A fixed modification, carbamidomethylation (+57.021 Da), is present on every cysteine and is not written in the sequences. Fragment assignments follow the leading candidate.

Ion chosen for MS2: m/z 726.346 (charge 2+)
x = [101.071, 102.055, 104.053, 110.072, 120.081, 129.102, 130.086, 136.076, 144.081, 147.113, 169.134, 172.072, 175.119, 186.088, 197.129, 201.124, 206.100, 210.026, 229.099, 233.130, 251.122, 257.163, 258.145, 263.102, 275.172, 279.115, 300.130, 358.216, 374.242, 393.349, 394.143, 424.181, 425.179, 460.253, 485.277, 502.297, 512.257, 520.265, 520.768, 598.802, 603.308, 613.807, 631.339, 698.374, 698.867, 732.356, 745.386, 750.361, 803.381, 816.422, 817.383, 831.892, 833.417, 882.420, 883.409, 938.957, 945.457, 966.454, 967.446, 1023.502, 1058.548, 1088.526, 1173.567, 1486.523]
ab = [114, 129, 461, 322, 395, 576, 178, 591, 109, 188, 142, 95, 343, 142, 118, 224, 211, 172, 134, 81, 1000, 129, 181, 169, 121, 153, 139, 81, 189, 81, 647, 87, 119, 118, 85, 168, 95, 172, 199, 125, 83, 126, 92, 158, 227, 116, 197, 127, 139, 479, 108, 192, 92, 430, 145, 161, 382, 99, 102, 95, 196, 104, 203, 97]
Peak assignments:
101.071 imm Q
102.055 imm E
104.053 imm M
120.081 imm F
129.102 y1-H2O
130.086 y1-NH3
147.113 y1
186.088 internal AN
251.122 a2
257.163 y2-H2O
258.145 y2-NH3
263.102 internal FD
275.172 y2
279.115 b2
374.242 y3
394.143 b3
485.277 y4-NH3
502.297 y4
520.768 y9-H2O++
631.339 y5
745.386 y6
816.422 y7
945.457 y8
1058.548 y9
1173.567 y10
Suggested sequence: MFDLEANEQVQK - 0.99
Matched intensity: 52%; Bond coverage: 10 of 11; Organism: Rattus norvegicus; Order not shown by the fragments: M1-F2

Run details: Organisms in this study: Mus musculus and Rattus norvegicus. Peptides were produced with trypsin as the protease.